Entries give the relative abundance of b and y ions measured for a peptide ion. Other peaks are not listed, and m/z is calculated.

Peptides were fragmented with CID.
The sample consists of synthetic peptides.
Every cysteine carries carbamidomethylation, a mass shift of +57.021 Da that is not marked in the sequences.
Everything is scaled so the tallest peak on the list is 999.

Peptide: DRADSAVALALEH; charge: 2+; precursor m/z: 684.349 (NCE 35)
272.135 : 20 "b2"; 285.119 : 100 "y2"; 327.184 : 10 "y6++"; 343.172 : 30 "b3"; 358.172 : 10 "b7++"
393.691 : 70 "b8++"; 398.203 : 110 "y3"; 450.233 : 160 "b9++"; 455.753 : 20 "y9++"; 458.199 : 180 "b4"
469.241 : 220 "y4"; 485.751 : 120 "b10++"; 513.267 : 30 "y10++"; 542.293 : 50 "b11++"; 545.231 : 30 "b5"
548.785 : 30 "y11++"; 582.325 : 190 "y5"; 606.815 : 30 "b12++"; 616.269 : 50 "b6"; 626.836 : 589 "y12++"
653.362 : 230 "y6"; 715.337 : 210 "b7"; 752.430 : 40 "y7"; 786.374 : 280 "b8"; 823.467 : 20 "y8"
899.458 : 400 "b9"; 910.499 : 170 "y9"; 970.495 : 460 "b10"; 1025.526 : 10 "y10"; 1083.579 : 470 "b11"
1096.563 : 40 "y11"; 1212.622 : 999 "b12"

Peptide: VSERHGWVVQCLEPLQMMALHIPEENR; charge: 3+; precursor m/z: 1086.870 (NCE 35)
418.204 : 90 "y3"; 426.709 : 20 "b7++"; 447.725 : 20 "y7++"; 472.251 : 40 "b4"; 476.243 : 30 "b8++"
504.267 : 10 "y8++"; 525.778 : 30 "b9++"; 547.247 : 20 "y4"; 589.807 : 30 "b10++"; 609.310 : 50 "b5"
644.300 : 999 "y5"; 666.332 : 20 "b6"; 669.822 : 60 "b11++"; 670.826 : 40 "y11++"; 726.364 : 70 "b12++"
734.855 : 20 "y12++"; 757.384 : 380 "y6"; 790.886 : 300 "b13++"; 791.397 : 60 "y13++"; 839.924 : 180 "y14++"
852.411 : 90 "b7"; 894.443 : 569 "y7"; 895.954 : 360 "b15++"; 904.445 : 80 "y15++"; 951.480 : 160 "b8"
959.983 : 220 "b16++"; 960.987 : 130 "y16++"; 1007.527 : 260 "y8"; 1025.504 : 300 "b17++"; 1041.002 : 40 "y17++"
1050.548 : 240 "b9"; 1078.564 : 130 "y9"; 1091.024 : 30 "b18++"; 1105.032 : 30 "y18++"; 1126.542 : 430 "b19++"
1154.566 : 50 "y19++"; 1178.607 : 90 "b10"; 1183.084 : 480 "b20++"; 1204.100 : 60 "y20++"; 1209.604 : 170 "y10"
1251.614 : 729 "b21++"; 1308.156 : 869 "b22++"; 1325.651 : 50 "y22++"; 1338.637 : 50 "b11"; 1340.645 : 130 "y11"
1356.682 : 30 "b23++"; 1394.180 : 40 "y23++"; 1421.203 : 120 "b24++"; 1451.721 : 90 "b12"; 1468.703 : 40 "y12"
1472.231 : 30 "y24++"; 1485.725 : 160 "b25++"; 1536.752 : 20 "y25++"; 1542.746 : 20 "b26++"; 1580.764 : 260 "b13"
1581.788 : 320 "y13"; 1678.840 : 150 "y14"; 1790.901 : 30 "b15"; 1807.883 : 20 "y15"; 1918.959 : 20 "b16"
1920.967 : 20 "y16"

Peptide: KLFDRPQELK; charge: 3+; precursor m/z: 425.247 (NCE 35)
147.113 : 60 "y1"; 242.186 : 80 "b2"; 260.197 : 480 "y2"; 330.695 : 20 "b5++"; 385.730 : 100 "y6++"
389.255 : 10 "b3"; 443.251 : 50 "b7++"; 504.282 : 30 "b4"; 507.772 : 539 "b8++"; 516.777 : 659 "y8++"
517.298 : 390 "y4"; 564.314 : 240 "b9++"; 573.319 : 999 "y9++"; 614.351 : 20 "y5"

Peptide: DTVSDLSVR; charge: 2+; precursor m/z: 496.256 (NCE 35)
175.119 : 70 "y1"; 217.082 : 180 "b2"; 274.187 : 90 "y2"; 316.150 : 110 "b3"; 361.219 : 230 "y3"
388.219 : 200 "y7++"; 403.182 : 100 "b4"; 438.743 : 30 "y8++"; 474.303 : 180 "y4"; 518.209 : 50 "b5"
589.330 : 210 "y5"; 631.293 : 90 "b6"; 676.362 : 999 "y6"; 718.325 : 40 "b7"; 775.431 : 460 "y7"
817.394 : 30 "b8"